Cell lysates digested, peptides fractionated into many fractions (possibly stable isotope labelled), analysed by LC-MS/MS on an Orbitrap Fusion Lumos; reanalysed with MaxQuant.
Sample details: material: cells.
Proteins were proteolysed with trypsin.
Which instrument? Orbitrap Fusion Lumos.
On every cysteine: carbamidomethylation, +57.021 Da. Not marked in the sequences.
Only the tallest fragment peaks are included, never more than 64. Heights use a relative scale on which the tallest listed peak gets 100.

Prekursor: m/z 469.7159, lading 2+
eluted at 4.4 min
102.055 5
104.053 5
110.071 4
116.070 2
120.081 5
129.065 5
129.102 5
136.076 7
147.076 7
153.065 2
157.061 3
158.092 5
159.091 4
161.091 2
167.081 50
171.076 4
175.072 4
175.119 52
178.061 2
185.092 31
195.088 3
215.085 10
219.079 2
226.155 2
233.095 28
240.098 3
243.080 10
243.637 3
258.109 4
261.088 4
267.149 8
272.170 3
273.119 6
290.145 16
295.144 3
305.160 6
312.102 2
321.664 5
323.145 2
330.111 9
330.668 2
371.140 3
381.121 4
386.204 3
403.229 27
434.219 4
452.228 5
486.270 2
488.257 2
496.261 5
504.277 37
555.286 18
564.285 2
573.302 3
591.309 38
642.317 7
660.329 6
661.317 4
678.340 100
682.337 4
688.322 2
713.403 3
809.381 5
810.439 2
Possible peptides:
* EMSSTLDR (confidence 0.99)
Chemical formula: C36H63N11O16S | Error: -0.3 ppm | Explained intensity: 62% | Bond coverage: 7 of 7 | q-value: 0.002 | Order taken from the database: none
Fragment matches:
175.119	y1
290.145	y2
403.229	y3
504.277	y4
591.309	y5
678.340	y6
809.381	y7
261.088	b2
158.092	y1-NH3
273.119	y2-NH3
386.204	y3-NH3
486.270	y4-H2O
243.637	y4-H2O²⁺
573.302	y5-H2O
660.329	y6-H2O
661.317	y6-NH3
330.668	y6-H2O²⁺
243.080	b2-H2O
330.111	b3-H2O
102.055	a1
233.095	a2
147.076	int SS-CO
157.061	int SS-H2O
175.072	int SS
219.079	int MS
104.053	Imm-M